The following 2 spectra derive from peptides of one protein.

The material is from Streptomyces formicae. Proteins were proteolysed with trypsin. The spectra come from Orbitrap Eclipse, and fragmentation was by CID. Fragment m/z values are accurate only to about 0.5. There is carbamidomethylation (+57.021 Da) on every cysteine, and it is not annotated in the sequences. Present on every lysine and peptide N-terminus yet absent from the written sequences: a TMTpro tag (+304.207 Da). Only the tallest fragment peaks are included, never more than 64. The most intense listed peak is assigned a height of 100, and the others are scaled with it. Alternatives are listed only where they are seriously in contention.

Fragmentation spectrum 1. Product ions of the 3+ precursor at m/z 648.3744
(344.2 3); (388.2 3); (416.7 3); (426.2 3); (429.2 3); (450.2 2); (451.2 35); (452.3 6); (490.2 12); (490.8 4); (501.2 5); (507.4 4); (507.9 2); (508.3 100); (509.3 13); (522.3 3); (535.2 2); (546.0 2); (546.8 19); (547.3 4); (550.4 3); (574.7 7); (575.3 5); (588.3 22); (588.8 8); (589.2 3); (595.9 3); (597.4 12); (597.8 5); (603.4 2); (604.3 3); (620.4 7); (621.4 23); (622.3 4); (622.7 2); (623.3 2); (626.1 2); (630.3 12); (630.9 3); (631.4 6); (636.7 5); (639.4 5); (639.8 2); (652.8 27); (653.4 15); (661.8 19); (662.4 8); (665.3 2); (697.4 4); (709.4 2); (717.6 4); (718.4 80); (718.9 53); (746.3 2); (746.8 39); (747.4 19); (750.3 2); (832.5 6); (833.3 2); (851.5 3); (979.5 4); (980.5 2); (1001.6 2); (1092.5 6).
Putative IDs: {"AAGNVDFLTELGK": "99%"}
Fragment annotation: 416.7 b6++, 429.2 b2-H2O+, 451.2 y1+, 452.3 y1+ isotope, 490.2 b7++ or y2-H2O+, 508.3 y2+, 509.3 y2+ isotope, 546.8 b8++, 588.3 b9-H2O++, 597.4 b9++, 603.4 y3-H2O+, 621.4 y3+, 622.3 y3+ isotope, 652.8 b10-H2O++, 661.8 b10++, 718.4 b11++, 746.8 b12++, 832.5 b6+, 833.3 b6+ isotope, 851.5 y5+, 979.5 b7+, 980.5 b7+ isotope, 1092.5 b8+

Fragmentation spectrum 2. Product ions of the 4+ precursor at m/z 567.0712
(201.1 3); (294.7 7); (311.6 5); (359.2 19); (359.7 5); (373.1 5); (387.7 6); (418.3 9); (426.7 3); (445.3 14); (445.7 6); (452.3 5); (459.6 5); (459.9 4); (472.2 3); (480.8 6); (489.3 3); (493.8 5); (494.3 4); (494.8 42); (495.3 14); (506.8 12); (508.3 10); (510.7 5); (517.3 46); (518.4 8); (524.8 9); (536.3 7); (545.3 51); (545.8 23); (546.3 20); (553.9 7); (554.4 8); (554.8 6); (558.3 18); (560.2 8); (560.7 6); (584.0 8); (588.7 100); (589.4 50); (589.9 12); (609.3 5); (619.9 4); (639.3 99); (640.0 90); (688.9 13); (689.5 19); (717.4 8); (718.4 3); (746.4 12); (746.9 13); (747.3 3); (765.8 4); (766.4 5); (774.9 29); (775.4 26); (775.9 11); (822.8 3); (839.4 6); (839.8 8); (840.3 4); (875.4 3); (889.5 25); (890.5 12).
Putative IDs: {"LVAEGDVTGAAEILGRPHR": "99%"}
Fragment annotation: 418.3 b1+, 517.3 y15+++ or b2+, 524.8 y9++, 588.7 y11++ or b3+, 639.3 y12++, 688.9 y13++, 746.9 y14++, 775.4 y15++, 839.8 y16++, 889.5 b6+, 890.5 b6+ isotope

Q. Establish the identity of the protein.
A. Riboflavin biosynthesis protein (KY5_5856, A0A291QHB0).

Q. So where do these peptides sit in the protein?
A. AAGNVDFLTELGK (132-144), LVAEGDVTGAAEILGRPHR (175-193).

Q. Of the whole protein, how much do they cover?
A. Sequence coverage is 10% (32 of 316 residues).